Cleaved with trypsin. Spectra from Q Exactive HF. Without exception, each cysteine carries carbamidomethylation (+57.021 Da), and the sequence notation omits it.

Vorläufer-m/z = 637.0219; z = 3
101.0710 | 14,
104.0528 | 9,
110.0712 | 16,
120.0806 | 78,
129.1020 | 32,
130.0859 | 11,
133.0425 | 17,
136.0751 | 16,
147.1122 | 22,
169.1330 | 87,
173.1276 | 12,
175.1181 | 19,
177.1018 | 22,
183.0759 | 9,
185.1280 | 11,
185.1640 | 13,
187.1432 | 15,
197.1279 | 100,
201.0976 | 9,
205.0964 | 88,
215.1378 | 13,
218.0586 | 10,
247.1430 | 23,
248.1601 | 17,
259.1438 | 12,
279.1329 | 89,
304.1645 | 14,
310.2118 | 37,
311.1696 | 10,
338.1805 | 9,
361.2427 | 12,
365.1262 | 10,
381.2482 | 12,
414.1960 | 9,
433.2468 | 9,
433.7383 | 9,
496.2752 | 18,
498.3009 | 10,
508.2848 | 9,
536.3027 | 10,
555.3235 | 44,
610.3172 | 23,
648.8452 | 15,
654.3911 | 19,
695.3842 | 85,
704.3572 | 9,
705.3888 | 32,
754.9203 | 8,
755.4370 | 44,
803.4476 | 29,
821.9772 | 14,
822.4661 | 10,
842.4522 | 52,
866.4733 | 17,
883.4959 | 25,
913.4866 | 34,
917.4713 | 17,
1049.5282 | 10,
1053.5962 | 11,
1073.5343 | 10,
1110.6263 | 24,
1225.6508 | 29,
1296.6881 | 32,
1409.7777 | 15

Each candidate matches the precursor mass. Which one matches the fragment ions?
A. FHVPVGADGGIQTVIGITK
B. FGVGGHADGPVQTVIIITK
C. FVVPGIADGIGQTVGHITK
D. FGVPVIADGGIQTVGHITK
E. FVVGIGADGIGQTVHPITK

D fits best. Matched fragment ions of the b and y series: 3 for A, 6 for B, 16 for C, 19 for D and 4 for E.

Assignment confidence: confident, 99%
Fragment ions: immonium Q at 101.0710 | immonium H at 110.0712 | immonium F at 120.0806 | y1-H2O at 129.1020 | y1-NH3 at 130.0859 | y1 at 147.1122 | internal-VP-CO at 169.1330 | a2 at 177.1018 | internal-IA at 185.1280 | internal-IT-CO at 187.1432 | internal-VP at 197.1279 | b2 at 205.0964 | internal-IT at 215.1378 | y2 at 248.1601 | b3 at 304.1645 | internal-PVI at 310.2118 | y3 at 361.2427 | internal-PVIA at 381.2482 | y8-H2O++ at 433.2468 | y8-NH3++ at 433.7383 | internal-PVIAD at 496.2752 | y4 at 498.3009 | y5 at 555.3235 | y13++ at 648.8452 | y6 at 654.3911 | y14++ at 705.3888 | y15++ at 754.9203 | y7 at 755.4370 | y16++ at 803.4476 | y8-NH3 at 866.4733 | y8 at 883.4959 | y10 at 1053.5962 | y11 at 1110.6263 | y12 at 1225.6508 | y13 at 1296.6881 | y14 at 1409.7777